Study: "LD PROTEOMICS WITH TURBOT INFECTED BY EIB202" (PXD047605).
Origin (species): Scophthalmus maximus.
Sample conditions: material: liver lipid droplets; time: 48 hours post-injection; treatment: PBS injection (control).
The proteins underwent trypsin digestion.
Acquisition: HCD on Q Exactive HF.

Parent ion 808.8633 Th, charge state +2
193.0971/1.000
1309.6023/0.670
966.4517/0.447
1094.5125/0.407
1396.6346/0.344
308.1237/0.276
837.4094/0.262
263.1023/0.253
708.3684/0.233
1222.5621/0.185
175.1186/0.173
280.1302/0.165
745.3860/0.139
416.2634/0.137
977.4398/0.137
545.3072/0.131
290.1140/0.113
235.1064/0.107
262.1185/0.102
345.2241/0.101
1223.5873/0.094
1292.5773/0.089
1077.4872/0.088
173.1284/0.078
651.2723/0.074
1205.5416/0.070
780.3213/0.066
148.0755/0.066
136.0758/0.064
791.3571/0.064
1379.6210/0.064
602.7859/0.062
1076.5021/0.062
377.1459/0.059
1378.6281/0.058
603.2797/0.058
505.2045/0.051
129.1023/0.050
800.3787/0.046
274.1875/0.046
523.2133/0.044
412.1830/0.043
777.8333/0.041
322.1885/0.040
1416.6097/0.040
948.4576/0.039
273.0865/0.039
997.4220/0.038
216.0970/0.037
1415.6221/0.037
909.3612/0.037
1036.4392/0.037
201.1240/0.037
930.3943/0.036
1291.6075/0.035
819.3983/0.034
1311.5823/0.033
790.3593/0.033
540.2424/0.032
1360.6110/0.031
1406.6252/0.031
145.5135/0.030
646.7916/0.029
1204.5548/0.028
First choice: [+57.0215]-YSSQQEEYEAAVR, moderate
Measured neutral mass: 1615.712 Da
Annotation: a1 193.0971 | y11 1309.6023 | y8 966.4517 | y9 1094.5125 | y12 1396.6346 | b2 308.1237 | y7 837.4094 | y6 708.3684 | y10 1222.5621 | y1 175.1186 | a2 280.1302 | y4 416.2634 | y5 545.3072 | b2-H2O 290.1140 | y3 345.2241 | y11-NH3 1292.5773 | y9-NH3 1077.4872 | b5 651.2723 | y10-NH3 1205.5416 | b6 780.3213 | imm(Y) 136.0758 | y12-NH3 1379.6210 | y10-H2O++ 602.7859 | y9-H2O 1076.5021 | b3-H2O 377.1459 | y12-H2O 1378.6281 | y10-NH3++ 603.2797 | b4-H2O 505.2045 | y2 274.1875 | b4 523.2133 | SQ internal 216.0970 | b7 909.3612 | y7-H2O 819.3983 | y11-NH3++ 646.7916 | y10-H2O 1204.5548